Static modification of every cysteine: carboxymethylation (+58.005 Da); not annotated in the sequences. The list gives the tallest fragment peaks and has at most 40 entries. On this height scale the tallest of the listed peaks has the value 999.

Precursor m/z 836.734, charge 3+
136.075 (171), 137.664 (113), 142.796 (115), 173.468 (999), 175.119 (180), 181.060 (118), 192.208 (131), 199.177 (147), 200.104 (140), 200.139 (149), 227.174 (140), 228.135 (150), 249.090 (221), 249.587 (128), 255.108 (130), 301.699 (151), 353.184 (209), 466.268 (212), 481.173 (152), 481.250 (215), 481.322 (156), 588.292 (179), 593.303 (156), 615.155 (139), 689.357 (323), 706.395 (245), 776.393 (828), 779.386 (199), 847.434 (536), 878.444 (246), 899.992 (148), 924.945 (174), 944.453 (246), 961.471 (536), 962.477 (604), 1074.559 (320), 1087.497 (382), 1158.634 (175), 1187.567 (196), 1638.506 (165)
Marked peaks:
175.119,y1
689.357,y6
776.393,y7
847.434,y8
961.471,y9
1074.559,y10
593.303,b5
706.395,b6
1087.497,b9
944.453,y9-NH3
136.075,imm. Y
962.477,y9 isotope
Proposed sequence: VDLQHLCGYVTM[+15.9949]LNASSQLADR
Conf.: very likely
Other contenders: none found
Explained intensity: 46%
Bonds covered: 9 of 21
Protein's organism: Homo sapiens
Order not shown by the fragments: V1-H5, C7-Y9, V10-M12, S17-D21

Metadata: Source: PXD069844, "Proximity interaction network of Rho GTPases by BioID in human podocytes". The sample under study is from Homo sapiens. Sample details: material: immortalized podocytes, streptavidin pulldown. Digestion was done with trypsin. Measurements were performed with Orbitrap Fusion as the instrument.